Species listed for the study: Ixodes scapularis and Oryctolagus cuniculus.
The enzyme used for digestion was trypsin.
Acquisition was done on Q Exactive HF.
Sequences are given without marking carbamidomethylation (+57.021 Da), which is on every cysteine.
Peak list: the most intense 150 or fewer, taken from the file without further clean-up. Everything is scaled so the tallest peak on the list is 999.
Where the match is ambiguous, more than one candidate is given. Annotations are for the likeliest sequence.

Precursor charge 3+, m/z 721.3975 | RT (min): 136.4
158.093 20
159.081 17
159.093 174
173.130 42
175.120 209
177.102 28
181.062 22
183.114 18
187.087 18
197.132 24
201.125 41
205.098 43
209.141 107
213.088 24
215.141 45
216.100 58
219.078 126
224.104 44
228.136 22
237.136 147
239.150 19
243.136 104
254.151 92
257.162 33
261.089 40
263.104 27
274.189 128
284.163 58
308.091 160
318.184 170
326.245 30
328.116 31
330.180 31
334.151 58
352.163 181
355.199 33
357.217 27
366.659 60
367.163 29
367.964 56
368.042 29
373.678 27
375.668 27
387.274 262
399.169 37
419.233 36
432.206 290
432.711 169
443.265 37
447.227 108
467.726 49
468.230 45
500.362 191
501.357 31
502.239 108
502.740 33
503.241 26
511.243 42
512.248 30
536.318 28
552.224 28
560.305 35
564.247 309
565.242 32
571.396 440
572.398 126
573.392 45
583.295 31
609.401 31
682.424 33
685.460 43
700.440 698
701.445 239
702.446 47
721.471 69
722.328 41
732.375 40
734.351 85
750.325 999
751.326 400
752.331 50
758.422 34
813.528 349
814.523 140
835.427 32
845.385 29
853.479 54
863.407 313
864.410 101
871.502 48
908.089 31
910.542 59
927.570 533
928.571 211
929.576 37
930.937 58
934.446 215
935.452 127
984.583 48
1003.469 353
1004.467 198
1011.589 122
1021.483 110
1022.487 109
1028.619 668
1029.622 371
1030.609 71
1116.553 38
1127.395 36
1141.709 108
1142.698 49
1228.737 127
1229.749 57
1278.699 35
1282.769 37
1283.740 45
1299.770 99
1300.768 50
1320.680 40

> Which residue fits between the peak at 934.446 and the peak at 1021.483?
The match is serine (S): gap 87.037, residue mass 87.032.

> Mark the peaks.
175.120: y(1)+ +R
274.189: y(2)+ +V
387.274: y(3)+ +I
500.362: y(4)+ +L
571.396: y(5)+ +A
700.440: y(6)+ +E
813.528: y(7)+ +L
927.570: y(8)+ +N
1028.619: y(9)+ +T
1141.709: y(10)+ +L
1228.737: y(11)+ +S
1299.770: y(12)+ +A
237.136: b(2)+ +HV
352.163: b(3)+ +D
564.247: b(5)+ +PD
750.325: b(6)+ +W
375.668: b(6)++
863.407: b(7)+ +L
432.206: b(7)++
934.446: b(8)+ +A
467.726: b(8)++
1021.483: b(9)+ +S
511.243: b(9)++
158.093: y(1)-NH3+
257.162: y(2)-NH3+
682.424: y(6)-H2O+
910.542: y(8)-NH3+
1011.589: y(9)-NH3+
334.151: b(3)-H2O+
366.659: b(6)-H2O++
1003.469: b(9)-H2O+
502.239: b(9)-H2O++
1116.553: b(10)-H2O+
209.141: a(2)+
722.328: a(6)+
173.130: internal SL-CO
183.114: internal SL-H2O
201.125: internal SL
213.088: internal DP
215.141: internal LT
216.100: internal TN
228.136: internal NL
243.136: internal LE
326.245: internal LIV
328.116: internal DPD
399.169: internal PDW
583.295: internal PDWLA
159.093: immonium W
367.163: b(6)-H2O++ iso1
432.711: b(7)++ iso1
468.230: b(8)++ iso1
502.740: b(9)-H2O++ iso1
503.241: b(9)-H2O++ iso2
572.398: y(5)+ iso1
701.445: y(6)+ iso1
702.446: y(6)+ iso2
751.326: b(6)+ iso1
752.331: b(6)+ iso2
864.410: b(7)+ iso1
928.571: y(8)+ iso1
929.576: y(8)+ iso2
935.452: b(8)+ iso1
1004.467: b(9)-H2O+ iso1
1022.487: b(9)+ iso1
1029.622: y(9)+ iso1
1229.749: y(11)+ iso1
1300.768: y(12)+ iso1

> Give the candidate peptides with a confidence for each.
{"HVDPDWLASLTNLEALIVR": 0.99}

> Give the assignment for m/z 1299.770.
m/z 1299.770 is assigned as y(12)+, that is, the last 12 residues (ASLTNLEALIVR), charge 1+.